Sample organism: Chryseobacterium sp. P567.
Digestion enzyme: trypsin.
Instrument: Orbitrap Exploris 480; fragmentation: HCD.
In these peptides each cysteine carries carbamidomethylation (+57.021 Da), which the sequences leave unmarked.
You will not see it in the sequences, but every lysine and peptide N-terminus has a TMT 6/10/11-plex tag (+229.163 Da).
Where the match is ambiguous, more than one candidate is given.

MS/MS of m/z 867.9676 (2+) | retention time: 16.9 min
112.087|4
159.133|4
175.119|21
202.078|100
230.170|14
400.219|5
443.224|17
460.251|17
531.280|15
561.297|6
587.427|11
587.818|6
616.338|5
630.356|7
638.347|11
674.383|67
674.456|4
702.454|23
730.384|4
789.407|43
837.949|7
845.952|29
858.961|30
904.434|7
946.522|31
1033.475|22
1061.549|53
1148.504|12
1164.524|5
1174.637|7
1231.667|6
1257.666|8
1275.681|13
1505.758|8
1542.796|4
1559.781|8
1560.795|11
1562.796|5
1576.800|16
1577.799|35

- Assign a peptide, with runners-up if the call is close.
  KDEDDLTPSTR
ID confidence: 99%

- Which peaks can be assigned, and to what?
  112.09 -> immonium R-NH3 | 175.12 -> y1+ | 230.17 -> intact tag | 443.22 -> y4-NH3+ | 460.25 -> y4+ | 531.28 -> b5++ | 561.30 -> y5+ | 587.43 -> b1+ | 587.82 -> b6++ | 638.35 -> b7++ | 674.38 -> y6+ | 674.46 -> a2+ | 702.45 -> b2+ | 730.38 -> b9++ | 789.41 -> y7+ | 858.96 -> parent-H2O++ | 904.43 -> y8+ | 946.52 -> b4+ | 1033.48 -> y9+ | 1061.55 -> b5+ | 1148.50 -> y10+ | 1174.64 -> b6+ | 1257.67 -> b7-H2O+ | 1275.68 -> b7+ | 1542.80 -> b10-H2O+

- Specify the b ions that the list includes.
  b1, b2, b4, b5, b6, b7 and b9.

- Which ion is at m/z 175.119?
  The ion y1+ gives the peak at m/z 175.119; it corresponds to the last residue (R), charge 1+.